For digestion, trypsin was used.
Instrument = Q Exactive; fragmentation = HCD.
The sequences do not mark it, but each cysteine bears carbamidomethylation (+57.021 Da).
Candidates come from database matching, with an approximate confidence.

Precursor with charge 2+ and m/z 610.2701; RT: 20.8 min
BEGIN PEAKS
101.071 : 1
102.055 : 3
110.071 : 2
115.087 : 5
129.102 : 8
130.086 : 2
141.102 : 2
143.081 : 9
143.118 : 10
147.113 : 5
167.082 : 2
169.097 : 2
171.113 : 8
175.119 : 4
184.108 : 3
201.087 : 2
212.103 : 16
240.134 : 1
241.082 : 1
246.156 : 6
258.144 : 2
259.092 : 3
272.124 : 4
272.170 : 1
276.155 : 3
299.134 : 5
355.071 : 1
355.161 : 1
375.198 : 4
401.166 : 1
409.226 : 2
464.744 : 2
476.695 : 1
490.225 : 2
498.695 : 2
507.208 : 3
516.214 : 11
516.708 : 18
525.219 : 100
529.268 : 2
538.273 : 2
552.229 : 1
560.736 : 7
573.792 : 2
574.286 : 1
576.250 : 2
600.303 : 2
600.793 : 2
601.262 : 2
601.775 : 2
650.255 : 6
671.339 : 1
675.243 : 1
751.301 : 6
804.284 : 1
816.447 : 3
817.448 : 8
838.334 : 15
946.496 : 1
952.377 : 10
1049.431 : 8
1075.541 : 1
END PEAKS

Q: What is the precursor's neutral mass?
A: A neutral mass of 1218.526 Da follows from (m/z − 1.00728) × 2.

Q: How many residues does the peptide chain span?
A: 11 residues.

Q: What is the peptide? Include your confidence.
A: VAPNSTCDEAR (0.99)

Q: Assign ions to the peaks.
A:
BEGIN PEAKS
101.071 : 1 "none"
102.055 : 3 "immonium E"
110.071 : 2 "none"
115.087 : 5 "none"
129.102 : 8 "none"
130.086 : 2 "none"
141.102 : 2 "int AP-CO"
143.081 : 9 "none"
143.118 : 10 "a2"
147.113 : 5 "none"
167.082 : 2 "none"
169.097 : 2 "int AP"
171.113 : 8 "b2"
175.119 : 4 "y1"
184.108 : 3 "int PN-CO"
201.087 : 2 "int EA"
212.103 : 16 "int PN"
240.134 : 1 "none"
241.082 : 1 "none"
246.156 : 6 "y2"
258.144 : 2 "none"
259.092 : 3 "none"
272.124 : 4 "none"
272.170 : 1 "none"
276.155 : 3 "none"
299.134 : 5 "int PNS"
355.071 : 1 "none"
355.161 : 1 "none"
375.198 : 4 "y3"
401.166 : 1 "none"
409.226 : 2 "none"
464.744 : 2 "none"
476.695 : 1 "y8^2"
490.225 : 2 "y4"
498.695 : 2 "none"
507.208 : 3 "none"
516.214 : 11 "y9-H2O^2"
516.708 : 18 "y9-NH3^2"
525.219 : 100 "y9^2"
529.268 : 2 "none"
538.273 : 2 "none"
552.229 : 1 "y10-NH3^2"
560.736 : 7 "y10^2"
573.792 : 2 "none"
574.286 : 1 "none"
576.250 : 2 "none"
600.303 : 2 "none"
600.793 : 2 "none"
601.262 : 2 "precursor-H2O^2"
601.775 : 2 "none"
650.255 : 6 "y5"
671.339 : 1 "none"
675.243 : 1 "int PNSTCD"
751.301 : 6 "y6"
804.284 : 1 "none"
816.447 : 3 "none"
817.448 : 8 "none"
838.334 : 15 "y7"
946.496 : 1 "none"
952.377 : 10 "y8"
1049.431 : 8 "y9"
1075.541 : 1 "none"
END PEAKS

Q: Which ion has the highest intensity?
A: m/z 525.219 = y9^2; the last 9 residues (PNSTCDEAR), charge 2+.